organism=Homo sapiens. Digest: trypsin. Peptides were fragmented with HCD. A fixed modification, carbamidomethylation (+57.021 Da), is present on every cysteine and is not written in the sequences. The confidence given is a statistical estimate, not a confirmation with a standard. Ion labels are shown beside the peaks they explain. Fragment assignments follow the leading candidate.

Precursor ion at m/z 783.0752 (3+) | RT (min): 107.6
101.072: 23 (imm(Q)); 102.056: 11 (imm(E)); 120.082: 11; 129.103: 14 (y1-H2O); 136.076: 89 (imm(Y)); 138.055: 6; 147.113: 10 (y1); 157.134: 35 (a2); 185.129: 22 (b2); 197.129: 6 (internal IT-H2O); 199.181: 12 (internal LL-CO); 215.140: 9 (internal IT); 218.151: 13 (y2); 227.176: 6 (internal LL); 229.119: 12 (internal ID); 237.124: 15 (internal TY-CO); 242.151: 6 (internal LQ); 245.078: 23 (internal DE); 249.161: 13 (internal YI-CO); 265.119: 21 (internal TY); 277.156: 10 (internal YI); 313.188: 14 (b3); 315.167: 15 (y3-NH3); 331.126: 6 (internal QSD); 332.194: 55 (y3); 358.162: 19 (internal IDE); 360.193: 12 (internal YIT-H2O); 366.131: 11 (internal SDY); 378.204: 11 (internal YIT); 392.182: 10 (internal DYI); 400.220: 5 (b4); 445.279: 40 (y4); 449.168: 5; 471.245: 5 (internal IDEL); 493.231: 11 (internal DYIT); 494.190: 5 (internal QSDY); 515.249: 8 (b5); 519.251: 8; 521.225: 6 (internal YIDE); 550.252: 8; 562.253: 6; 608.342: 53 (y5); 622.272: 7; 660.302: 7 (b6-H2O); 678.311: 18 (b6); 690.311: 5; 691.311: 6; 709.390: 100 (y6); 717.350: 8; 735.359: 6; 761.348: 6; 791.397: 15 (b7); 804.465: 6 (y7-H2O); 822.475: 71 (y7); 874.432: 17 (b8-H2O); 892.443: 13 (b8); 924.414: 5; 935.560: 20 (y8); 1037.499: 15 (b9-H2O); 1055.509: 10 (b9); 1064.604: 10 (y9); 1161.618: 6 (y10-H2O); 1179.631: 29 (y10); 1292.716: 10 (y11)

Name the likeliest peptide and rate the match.
ALQSDYITYIDELLTYINAK (99%)

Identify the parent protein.
Flavin-containing monooxygenase 1 (FMO1, Q01740), residues 427 to 446.

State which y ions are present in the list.
y1, y2, y3, y4, y5, y6, y7, y8, y9, y10 and y11.